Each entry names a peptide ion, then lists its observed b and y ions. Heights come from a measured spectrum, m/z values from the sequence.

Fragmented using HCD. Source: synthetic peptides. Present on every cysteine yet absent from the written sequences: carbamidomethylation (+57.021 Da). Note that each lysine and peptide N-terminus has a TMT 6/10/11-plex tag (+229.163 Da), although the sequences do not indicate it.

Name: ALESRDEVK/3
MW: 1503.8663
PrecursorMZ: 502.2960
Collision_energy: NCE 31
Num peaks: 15
301.207 2 b1+
376.276 20 y1+
393.737 4 b5++
414.291 6 b2+
451.251 14 b6++
475.344 16 y2+
481.777 100 y6++
515.772 13 b7++
543.334 40 b3+
546.298 1 y7++
565.306 5 b8++
602.840 5 y8++
604.387 9 y3+
630.366 2 b4+
719.414 6 y4+

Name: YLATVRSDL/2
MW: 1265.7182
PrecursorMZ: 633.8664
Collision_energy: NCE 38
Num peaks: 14
132.102 9 y1+
247.129 9 y2+
393.234 61 b1+
467.290 43 b6++
490.262 4 y4+
506.318 35 b2+
510.806 13 b7++
568.319 100 b8++
589.330 4 y5+
678.402 65 b4+
690.378 9 y6+
761.415 26 y7+
777.471 17 b5+
874.499 26 y8+

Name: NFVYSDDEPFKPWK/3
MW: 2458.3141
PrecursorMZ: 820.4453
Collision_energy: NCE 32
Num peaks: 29
330.208 2 y3++
344.213 23 b1+
376.276 24 y1+
491.282 27 b2+
508.836 18 y4++
562.355 12 y2+
582.371 3 y5++
590.350 33 b3+
630.897 94 y6++
659.408 100 y3+
695.418 68 y7++
752.932 30 y8++
753.413 30 b4+
810.445 4 y9++
840.445 5 b5+
853.961 10 y10++
900.964 53 b11++
935.493 18 y11++
949.490 2 b12++
955.472 18 b6+
985.027 10 y12++
1016.666 5 y4+
1042.530 3 b13++
1058.561 8 y13++
1070.499 36 b7+
1163.734 2 y5+
1199.542 21 b8+
1260.787 5 y6+
1443.663 3 b10+

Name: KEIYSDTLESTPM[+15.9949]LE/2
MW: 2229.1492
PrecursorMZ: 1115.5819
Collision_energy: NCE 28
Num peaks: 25
261.145 2 y2+
408.180 3 y3+
505.233 100 y4+
587.428 3 b1+
606.280 9 y5+
648.366 4 b7++
693.312 1 y6+
704.908 6 b8++
716.471 3 b2+
769.429 16 b9++
812.945 10 b10++
822.355 1 y7+
829.555 4 b3+
863.469 23 b11++
911.996 2 b12++
985.513 24 b13++
992.618 4 b4+
1042.055 15 b14++
1079.650 2 b5+
1194.677 8 b6+
1295.725 3 b7+
1408.809 7 b8+
1537.851 11 b9+
1624.883 4 b10+
1725.931 13 b11+

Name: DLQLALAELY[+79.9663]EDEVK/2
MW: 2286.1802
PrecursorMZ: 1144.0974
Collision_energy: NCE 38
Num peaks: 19
345.197 61 b1+
376.276 100 y1+
458.281 36 b2+
475.344 33 y2+
586.340 93 b3+
604.387 52 y3+
699.424 61 b4+
719.414 16 y4+
770.461 85 b5+
848.456 15 y5+
883.545 47 b6+
954.582 17 b7+
1083.625 25 b8+
1091.486 10 y6+
1196.709 9 b9+
1204.570 11 y7+
1404.650 13 y9+
1517.734 7 y10+
1683.808 7 b12+

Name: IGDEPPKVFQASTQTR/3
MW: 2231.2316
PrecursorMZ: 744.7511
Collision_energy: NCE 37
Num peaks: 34
175.119 26 y1+
276.167 4 y2+
343.254 24 b1+
400.276 8 b2+
404.225 3 y3+
505.273 4 y4+
515.303 100 b3+
592.305 9 y5+
598.358 32 b7++
644.345 58 b4+
647.892 20 b8++
663.342 13 y6+
697.901 4 y10++
721.426 15 b9++
741.398 4 b5+
746.428 18 y11++
785.456 17 b10++
791.401 11 y7+
794.954 86 y12++
820.974 10 b11++
838.451 1 b6+
859.475 23 y13++
864.490 10 b12++
915.014 3 b13++
916.989 3 y14++
938.469 26 y8+
945.500 19 y15++
979.043 4 b14++
1029.567 11 b15++
1037.537 30 y9+
1394.795 3 y10+
1491.848 7 y11+
1588.901 4 y12+
1717.943 1 y13+

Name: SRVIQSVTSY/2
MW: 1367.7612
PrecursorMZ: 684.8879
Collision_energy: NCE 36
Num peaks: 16
182.081 49 y1+
269.113 44 y2+
317.202 9 b1+
370.161 6 y3+
407.261 30 b5++
450.777 100 b6++
473.303 10 b2+
500.311 55 b7++
550.835 50 b8++
594.351 31 b9++
813.514 19 b5+
900.546 55 b6+
999.615 23 b7+
1052.573 7 y9+
1100.662 9 b8+
1187.695 4 b9+

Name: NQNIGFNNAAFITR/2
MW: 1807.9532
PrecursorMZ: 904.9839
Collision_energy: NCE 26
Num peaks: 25
175.119 57 y1+
276.167 22 y2+
344.213 71 b1+
389.251 17 y3+
472.272 56 b2+
536.319 20 y4+
586.315 77 b3+
607.356 14 y5+
678.393 11 y6+
699.399 93 b4+
756.420 22 b5+
792.436 34 y7+
903.489 23 b6+
1017.531 17 b7+
1053.548 17 y9+
1110.569 100 y10+
1131.574 18 b8+
1202.612 17 b9+
1223.653 36 y11+
1273.649 34 b10+
1337.696 45 y12+
1420.717 21 b11+
1465.755 31 y13+
1533.801 15 b12+
1634.849 22 b13+

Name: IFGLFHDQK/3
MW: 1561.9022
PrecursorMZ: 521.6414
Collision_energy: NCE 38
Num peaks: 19
343.254 29 b1+
376.276 44 y1+
378.714 65 y4++
452.248 9 y5++
472.781 7 b6++
490.323 14 b2+
504.334 83 y2+
530.295 21 b7++
537.301 3 y7++
547.344 79 b3+
594.324 3 b8++
610.835 7 y8++
619.361 94 y3+
660.428 100 b4+
756.420 19 y4+
807.497 54 b5+
903.489 4 y5+
944.556 1 b6+
1059.583 2 b7+

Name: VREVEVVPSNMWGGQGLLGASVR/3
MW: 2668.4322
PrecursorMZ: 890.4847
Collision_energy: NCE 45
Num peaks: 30
175.119 53 y1+
243.174 5 b2++
274.187 7 y2+
307.695 12 b3++
329.239 24 b1+
357.229 6 b4++
361.219 9 y3+
421.750 100 b5++
432.257 6 y4+
471.285 35 b6++
485.340 13 b2+
489.278 23 y5+
520.819 24 b7++
569.345 14 b8++
602.362 16 y6+
612.861 5 b9++
614.382 10 b3+
669.883 4 b10++
713.451 10 b4+
715.446 7 y7+
772.468 20 y8+
842.493 98 b5+
900.526 5 y9+
941.562 41 b6+
957.548 11 y10+
1014.569 40 y11+
1040.630 20 b7+
1200.648 14 y12+
1331.689 2 y13+
1338.758 9 b10+